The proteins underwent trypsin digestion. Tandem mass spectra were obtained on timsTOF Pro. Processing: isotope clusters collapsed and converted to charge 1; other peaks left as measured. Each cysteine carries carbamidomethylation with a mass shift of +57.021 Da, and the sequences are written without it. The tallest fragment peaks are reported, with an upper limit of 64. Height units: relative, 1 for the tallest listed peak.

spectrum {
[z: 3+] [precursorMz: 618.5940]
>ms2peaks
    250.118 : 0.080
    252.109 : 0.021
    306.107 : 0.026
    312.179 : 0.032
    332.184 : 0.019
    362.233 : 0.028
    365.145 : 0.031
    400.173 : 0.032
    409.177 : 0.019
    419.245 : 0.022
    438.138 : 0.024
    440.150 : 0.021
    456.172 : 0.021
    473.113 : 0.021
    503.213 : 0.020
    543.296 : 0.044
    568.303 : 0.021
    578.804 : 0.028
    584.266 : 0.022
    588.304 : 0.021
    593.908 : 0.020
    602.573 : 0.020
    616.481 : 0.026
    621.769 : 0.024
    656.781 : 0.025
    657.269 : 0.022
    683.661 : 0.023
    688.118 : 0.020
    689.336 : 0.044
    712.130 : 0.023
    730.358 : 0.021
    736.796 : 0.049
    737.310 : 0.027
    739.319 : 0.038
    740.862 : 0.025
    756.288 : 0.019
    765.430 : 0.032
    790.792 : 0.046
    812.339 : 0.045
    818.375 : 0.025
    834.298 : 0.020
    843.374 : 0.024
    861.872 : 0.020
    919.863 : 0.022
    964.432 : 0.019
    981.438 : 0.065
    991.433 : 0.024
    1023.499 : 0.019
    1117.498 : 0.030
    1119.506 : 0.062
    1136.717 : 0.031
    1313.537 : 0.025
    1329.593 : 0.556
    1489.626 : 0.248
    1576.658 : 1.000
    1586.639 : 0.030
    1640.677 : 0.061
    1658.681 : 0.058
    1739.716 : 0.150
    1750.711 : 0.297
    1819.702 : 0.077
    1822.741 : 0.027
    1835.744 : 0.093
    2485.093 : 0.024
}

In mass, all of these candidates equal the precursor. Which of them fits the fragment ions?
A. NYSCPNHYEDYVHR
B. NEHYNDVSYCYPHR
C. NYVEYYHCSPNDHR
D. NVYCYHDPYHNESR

Option A: NYSCPNHYEDYVHR.

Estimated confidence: high
Peak assignments:
- a2, 250.118
- internal NH, 252.109
- y2, 312.179
- b3, 365.145
- y10-17^2+, 656.781
- y5, 689.336
- y11-17^2+, 736.796
- y6, 818.375
- y7, 981.438
- y10, 1329.593
- y11, 1489.626
- y12, 1576.658
- y13, 1739.716